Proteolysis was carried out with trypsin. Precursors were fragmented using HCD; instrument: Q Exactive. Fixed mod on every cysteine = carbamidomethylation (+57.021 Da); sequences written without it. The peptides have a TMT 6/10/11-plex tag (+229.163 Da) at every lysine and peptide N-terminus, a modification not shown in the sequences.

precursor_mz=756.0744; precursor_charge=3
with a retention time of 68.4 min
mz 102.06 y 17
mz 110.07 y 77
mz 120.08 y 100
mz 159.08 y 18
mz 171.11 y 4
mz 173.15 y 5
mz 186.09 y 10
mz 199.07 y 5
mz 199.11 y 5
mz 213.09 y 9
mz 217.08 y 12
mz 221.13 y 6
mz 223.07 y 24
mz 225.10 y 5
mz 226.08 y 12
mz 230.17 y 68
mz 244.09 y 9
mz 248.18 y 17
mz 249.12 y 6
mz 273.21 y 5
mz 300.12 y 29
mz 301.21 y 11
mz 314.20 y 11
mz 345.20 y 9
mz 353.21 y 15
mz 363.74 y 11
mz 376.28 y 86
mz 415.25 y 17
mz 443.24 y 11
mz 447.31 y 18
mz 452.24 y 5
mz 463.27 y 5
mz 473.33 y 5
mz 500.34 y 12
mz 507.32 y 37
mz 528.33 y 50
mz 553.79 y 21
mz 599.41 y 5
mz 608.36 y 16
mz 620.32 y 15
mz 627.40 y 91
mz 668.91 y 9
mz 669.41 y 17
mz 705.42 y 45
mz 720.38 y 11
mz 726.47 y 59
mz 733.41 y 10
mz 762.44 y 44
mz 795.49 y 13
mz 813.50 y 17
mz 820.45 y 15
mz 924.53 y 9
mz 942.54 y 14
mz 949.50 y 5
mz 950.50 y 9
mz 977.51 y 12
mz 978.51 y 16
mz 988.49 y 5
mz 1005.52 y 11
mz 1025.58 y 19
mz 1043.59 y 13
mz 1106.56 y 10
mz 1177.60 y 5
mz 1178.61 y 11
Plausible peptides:
* ANLVVSETFANEGPTMK, 0.99
Mods: only the fixed ones
Precursor mass error: -3.0 ppm
Matched intensity: 67%
Backbone bonds with an ion: 14 of 16
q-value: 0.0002
Order not shown by the fragments: F9-A10, N11-E12
Annotated peaks: 120.08 [imm F], 627.40 [b4], 376.28 [y1], 230.17 [tag ion], 726.47 [b5], 528.33 [b3], 705.42 [y4], 762.44 [y5], 507.32 [y2], 1025.58 [b8-H2O], 813.50 [b6], 102.06 [imm E], 415.25 [b2], 608.36 [y3], 353.21 [y4^2], 942.54 [b7], 795.49 [b6-H2O], 1043.59 [b8], 500.34 [a3], 226.08 [NE-H2O internal], 217.08 [SE internal], 301.21 [b1], 1005.52 [y7], 186.09 [AN internal], 244.09 [NE internal], 924.53 [b7-H2O], 249.12 [TF internal], 221.13 [TF-CO internal], 273.21 [a1], 199.07 [SE-H2O internal], 988.49 [y7-NH3], 199.11 [PT internal], 599.41 [a4], 171.11 [PT-CO internal]